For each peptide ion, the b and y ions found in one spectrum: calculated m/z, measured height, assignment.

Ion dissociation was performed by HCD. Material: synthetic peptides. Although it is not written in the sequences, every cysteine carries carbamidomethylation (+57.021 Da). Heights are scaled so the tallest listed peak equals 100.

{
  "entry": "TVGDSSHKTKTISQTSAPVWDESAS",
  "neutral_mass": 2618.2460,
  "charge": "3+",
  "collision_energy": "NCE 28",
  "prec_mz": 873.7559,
  "peaks": {"106.050": [3, "y1"], "177.087": [6, "y2"], "201.123": [7, "b2"], "264.119": [3, "y3"], "393.162": [3, "y4"], "508.189": [3, "y5"], "694.268": [3, "y6"], "735.881": [5, "b14^2"], "786.405": [10, "b15^2"], "812.390": [4, "b8"], "829.921": [8, "b16^2"], "865.439": [66, "b17^2"], "890.389": [5, "y8"], "913.966": [8, "b18^2"], "963.500": [100, "b19^2"], "1056.540": [35, "b20^2"], "1114.053": [23, "b21^2"], "1178.574": [14, "b22^2"], "1210.072": [4, "y23^2"], "1222.090": [5, "b23^2"]}
}

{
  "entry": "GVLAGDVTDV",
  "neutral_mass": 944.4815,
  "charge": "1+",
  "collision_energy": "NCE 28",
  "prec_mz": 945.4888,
  "peaks": {"270.181": [100, "b3"], "334.161": [30, "y3"], "341.218": [39, "b4"], "398.240": [12, "b5"], "513.267": [79, "b6"], "605.278": [9, "y6"], "612.335": [79, "b7"], "676.315": [23, "y7"], "713.383": [21, "b8"], "789.399": [23, "y8"], "828.410": [23, "b9"]}
}

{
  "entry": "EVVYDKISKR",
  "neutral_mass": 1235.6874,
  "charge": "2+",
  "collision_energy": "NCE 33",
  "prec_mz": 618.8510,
  "peaks": {"175.119": [36, "y1"], "229.118": [100, "b2"], "303.214": [6, "y2"], "316.216": [11, "y5^2"], "328.187": [24, "b3"], "373.730": [12, "y6^2"], "390.246": [32, "y3"], "455.261": [56, "y7^2"], "491.250": [1, "b4"], "503.330": [35, "y4"], "504.795": [80, "y8^2"], "554.330": [16, "y9^2"], "606.277": [2, "b5"], "631.425": [56, "y5"], "734.372": [1, "b6"], "746.452": [57, "y6"], "847.456": [3, "b7"], "909.515": [81, "y7"], "934.488": [1, "b8"], "1008.584": [46, "y8"], "1062.583": [1, "b9"], "1107.652": [1, "y9"]}
}